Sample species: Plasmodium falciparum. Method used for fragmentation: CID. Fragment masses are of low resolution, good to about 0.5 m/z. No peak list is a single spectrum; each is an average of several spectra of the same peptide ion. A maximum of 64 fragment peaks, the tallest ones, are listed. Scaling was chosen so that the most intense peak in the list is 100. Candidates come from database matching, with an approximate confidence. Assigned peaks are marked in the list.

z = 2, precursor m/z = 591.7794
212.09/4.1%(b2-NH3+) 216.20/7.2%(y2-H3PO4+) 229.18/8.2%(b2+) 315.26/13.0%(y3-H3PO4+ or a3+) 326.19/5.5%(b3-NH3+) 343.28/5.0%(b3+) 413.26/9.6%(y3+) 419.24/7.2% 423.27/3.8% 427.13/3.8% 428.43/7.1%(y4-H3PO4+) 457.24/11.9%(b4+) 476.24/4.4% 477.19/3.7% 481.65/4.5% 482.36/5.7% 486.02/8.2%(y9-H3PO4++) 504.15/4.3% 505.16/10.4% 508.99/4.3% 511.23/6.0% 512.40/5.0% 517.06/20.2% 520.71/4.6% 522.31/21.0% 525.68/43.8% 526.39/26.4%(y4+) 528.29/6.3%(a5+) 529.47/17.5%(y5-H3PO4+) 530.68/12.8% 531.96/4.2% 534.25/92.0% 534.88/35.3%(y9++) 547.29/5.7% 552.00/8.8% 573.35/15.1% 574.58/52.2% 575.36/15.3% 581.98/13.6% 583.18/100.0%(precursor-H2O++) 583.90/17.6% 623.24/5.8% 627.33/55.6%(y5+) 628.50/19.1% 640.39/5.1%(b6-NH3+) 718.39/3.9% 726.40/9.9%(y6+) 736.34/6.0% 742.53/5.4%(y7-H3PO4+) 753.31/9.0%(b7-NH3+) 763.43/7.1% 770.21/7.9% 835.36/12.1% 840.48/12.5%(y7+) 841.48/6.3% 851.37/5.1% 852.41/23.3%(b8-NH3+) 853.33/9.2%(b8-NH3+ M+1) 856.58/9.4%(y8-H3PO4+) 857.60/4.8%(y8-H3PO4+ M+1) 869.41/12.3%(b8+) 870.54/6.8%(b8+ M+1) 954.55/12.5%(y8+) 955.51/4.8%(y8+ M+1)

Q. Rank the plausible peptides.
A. NNNNVTLVS[Phospho]K
Confidence: firm

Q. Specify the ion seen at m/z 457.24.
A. m/z 457.24: b4+, the first 4 residues (NNNN), charge 1+.

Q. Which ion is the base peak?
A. Peak m/z 583.18 -> precursor-H2O++: the whole peptide after loss of water.

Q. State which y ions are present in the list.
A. y3, y4, y5, y6, y7, y8 and y9.